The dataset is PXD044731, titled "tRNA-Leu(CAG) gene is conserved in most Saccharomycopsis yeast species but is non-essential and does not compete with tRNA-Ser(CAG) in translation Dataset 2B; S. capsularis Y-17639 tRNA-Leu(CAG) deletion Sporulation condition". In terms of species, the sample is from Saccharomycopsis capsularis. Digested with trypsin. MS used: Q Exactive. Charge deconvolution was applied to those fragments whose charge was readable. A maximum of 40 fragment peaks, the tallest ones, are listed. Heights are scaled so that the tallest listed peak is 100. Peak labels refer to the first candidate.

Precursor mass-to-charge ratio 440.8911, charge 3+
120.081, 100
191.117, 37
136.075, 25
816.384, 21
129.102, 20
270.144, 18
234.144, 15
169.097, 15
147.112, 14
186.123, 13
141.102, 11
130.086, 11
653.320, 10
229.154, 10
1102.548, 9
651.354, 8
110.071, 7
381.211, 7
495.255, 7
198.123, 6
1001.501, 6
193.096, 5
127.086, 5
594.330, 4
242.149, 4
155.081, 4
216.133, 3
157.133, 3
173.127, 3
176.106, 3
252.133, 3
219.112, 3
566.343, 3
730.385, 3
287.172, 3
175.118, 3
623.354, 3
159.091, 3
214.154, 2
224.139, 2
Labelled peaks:
ion	m/z
y1	147.112
y2	234.144
y3	381.211
y4	495.255
y6	653.320
y7	816.384
y8	1001.501
y9	1102.548
b2	219.112
y1-H2O	129.102
y1-NH3	130.086
y2-H2O	216.133
a2	191.117
int TK[Carbamidomethyl]	287.172
Imm-F	120.081
Imm-Y	136.075
Shortlist:
1. AFTK[Carbamidomethyl]YSANFSK (good)
Modified residues: carbamidomethylation on K4; Elemental formula: C61H89N15O18; Calculated monoisotopic mass: 1319.6510 Da; Share of listed intensity explained: 67%; Bond coverage: 8 of 10; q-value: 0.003; Source protein: Large ribosomal subunit protein uL3 (DASC09_044400, A0AAV5QS49); Position in protein: 129-139; Precursor neutral mass: 1319.651 Da